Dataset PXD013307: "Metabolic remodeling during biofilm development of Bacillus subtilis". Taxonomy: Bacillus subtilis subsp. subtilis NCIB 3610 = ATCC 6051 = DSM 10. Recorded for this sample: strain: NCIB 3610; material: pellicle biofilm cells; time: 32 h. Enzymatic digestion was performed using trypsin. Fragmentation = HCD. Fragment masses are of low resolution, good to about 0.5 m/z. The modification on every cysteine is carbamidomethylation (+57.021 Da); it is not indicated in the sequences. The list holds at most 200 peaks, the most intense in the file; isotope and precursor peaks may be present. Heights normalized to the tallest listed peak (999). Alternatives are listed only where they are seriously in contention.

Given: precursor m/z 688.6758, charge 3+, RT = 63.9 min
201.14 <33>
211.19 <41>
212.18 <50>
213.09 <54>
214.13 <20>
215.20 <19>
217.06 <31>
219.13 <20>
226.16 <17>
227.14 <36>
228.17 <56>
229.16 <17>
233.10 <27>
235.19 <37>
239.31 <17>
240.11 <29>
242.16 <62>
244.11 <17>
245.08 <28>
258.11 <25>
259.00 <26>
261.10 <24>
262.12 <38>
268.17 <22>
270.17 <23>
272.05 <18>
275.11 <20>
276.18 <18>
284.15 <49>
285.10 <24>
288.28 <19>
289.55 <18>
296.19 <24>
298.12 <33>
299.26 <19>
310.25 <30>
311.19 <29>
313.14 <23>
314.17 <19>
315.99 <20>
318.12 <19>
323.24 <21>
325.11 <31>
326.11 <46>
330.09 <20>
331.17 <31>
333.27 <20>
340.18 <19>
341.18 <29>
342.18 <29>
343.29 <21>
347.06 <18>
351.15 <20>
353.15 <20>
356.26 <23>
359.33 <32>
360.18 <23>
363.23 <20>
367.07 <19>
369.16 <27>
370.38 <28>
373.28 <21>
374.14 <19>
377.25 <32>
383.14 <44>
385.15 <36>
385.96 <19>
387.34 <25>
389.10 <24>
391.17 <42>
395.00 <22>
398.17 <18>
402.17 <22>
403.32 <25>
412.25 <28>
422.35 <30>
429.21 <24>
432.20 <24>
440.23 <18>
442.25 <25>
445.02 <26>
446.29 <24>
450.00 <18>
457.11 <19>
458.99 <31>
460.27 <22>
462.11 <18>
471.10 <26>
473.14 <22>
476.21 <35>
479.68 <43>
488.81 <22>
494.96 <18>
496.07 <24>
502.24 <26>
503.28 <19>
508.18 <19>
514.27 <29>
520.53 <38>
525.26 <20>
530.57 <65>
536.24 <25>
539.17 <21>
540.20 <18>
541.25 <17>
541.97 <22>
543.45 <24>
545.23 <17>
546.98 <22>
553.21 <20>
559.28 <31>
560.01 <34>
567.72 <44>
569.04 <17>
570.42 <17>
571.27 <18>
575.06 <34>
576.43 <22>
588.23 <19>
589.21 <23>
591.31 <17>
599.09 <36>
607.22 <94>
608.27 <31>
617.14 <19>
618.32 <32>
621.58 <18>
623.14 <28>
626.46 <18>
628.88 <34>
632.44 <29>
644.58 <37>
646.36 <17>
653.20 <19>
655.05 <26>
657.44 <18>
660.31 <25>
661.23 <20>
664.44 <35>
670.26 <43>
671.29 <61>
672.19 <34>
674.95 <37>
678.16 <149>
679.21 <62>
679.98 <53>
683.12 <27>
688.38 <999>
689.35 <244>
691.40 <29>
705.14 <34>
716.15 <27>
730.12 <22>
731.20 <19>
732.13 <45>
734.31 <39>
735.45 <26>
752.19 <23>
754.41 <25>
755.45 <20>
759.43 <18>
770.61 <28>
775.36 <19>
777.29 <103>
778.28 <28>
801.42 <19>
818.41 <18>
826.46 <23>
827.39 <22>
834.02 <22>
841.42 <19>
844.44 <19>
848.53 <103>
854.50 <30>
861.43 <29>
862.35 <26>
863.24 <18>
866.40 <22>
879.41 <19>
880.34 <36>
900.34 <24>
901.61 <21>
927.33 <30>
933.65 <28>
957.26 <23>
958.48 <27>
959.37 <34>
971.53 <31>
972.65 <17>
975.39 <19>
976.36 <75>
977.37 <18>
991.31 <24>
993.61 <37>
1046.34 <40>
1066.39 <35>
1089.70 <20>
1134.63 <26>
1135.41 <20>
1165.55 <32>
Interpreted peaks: {"262.12": "y2 +SR", "391.17": "y3 +E", "607.22": "y5 +SE", "678.16": "y6 +A", "777.29": "y7 +V", "848.53": "y8 +A", "228.17": "b2 +IN", "325.11": "b3 +P", "440.23": "b4 +D", "553.21": "b5 +I", "844.44": "b8 +FGS", "975.39": "b9 +M", "608.27": "y5 iso1", "679.21": "y6 iso1", "778.28": "y7 iso1"}
Proposed sequence: INPDIFGSMIQAVASEESR
How sure: 0.99
PTMs: none; Monoisotopic mass: 2062.9994 Da; Share of listed intensity explained: 12%; Organism: Bacillus subtilis; Neutral mass: 2063.006 Da; Order not shown by the fragments: I1-N2, F6-S8, I10-Q11, S15-E16, S18-R19